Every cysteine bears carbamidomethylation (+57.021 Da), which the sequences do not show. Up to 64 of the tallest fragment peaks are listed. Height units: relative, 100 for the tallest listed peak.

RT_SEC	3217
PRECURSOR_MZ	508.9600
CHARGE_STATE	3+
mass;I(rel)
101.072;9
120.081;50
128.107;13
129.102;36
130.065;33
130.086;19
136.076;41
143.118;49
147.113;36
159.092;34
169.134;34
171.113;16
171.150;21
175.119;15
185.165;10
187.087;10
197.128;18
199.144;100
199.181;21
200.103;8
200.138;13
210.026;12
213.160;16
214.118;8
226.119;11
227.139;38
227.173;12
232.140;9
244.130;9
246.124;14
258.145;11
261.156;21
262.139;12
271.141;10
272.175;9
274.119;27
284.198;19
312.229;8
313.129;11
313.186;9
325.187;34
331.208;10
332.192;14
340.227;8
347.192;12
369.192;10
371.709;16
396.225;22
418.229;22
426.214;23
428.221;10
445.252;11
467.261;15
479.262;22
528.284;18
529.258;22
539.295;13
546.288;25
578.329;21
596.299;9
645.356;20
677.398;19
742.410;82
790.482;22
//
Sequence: GLIISWIPVQAAEK
ID confidence: probable
Other contenders: none
PTMs: none | Calculated mass: 1523.8712 Da | Precursor mass error: -8.5 ppm | Explained intensity: 38% | Organism: Homo sapiens | Residues the ladder does not order: G1-L2, I4-I7, A12-E13
Peaks accounted for: 101.072 (immonium Q), 129.102 (y1-H2O), 130.086 (y1-NH3), 143.118 (a2), 147.113 (y1), 159.092 (immonium W), 171.113 (b2), 258.145 (y2-H2O), 271.141 (int(QAA)), 284.198 (b3), 325.187 (int(PVQ)), 347.192 (y3), 371.709 (y7^2), 396.225 (int(PVQA)), 418.229 (y4), 467.261 (int(PVQAA)), 529.258 (y5-NH3), 546.288 (y5), 645.356 (y6), 742.410 (y7)

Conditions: Species sampled: Homo sapiens. Sample details: material: ejaculated spermatozoa. Digest: trypsin. Fragmentation | HCD.